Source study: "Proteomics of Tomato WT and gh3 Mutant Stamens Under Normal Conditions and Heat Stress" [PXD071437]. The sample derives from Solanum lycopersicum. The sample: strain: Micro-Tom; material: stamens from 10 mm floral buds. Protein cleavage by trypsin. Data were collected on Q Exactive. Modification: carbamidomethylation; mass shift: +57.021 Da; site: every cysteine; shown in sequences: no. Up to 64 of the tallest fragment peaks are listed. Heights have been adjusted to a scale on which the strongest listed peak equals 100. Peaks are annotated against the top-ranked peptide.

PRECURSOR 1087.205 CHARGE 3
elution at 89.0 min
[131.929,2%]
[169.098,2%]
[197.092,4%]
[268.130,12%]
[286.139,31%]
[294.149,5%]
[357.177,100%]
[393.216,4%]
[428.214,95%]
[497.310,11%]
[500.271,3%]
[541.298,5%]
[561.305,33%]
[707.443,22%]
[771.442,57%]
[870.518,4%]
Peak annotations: y2 at 294.149 | y3 at 393.216 | y5 at 561.305 | y7 at 771.442 | y8 at 870.518 | b3 at 286.139 | b4 at 357.177 | b5 at 428.214 | b6 at 541.298 | y5-CH4SO at 497.310 | y7-CH4SO at 707.443 | b2-H2O at 197.092 | b3-H2O at 268.130 | int PA at 169.098 | int PTTTV at 500.271
Peptide matches:
#1 (ac)-ATAAAIPTTTVQSLENDM(ox)ATDSAAVPLPAVM(ox)K: 90%
Share of listed intensity explained: 99%
Cleavages seen: 9 of 31
Neutral mass: 3258.593 Da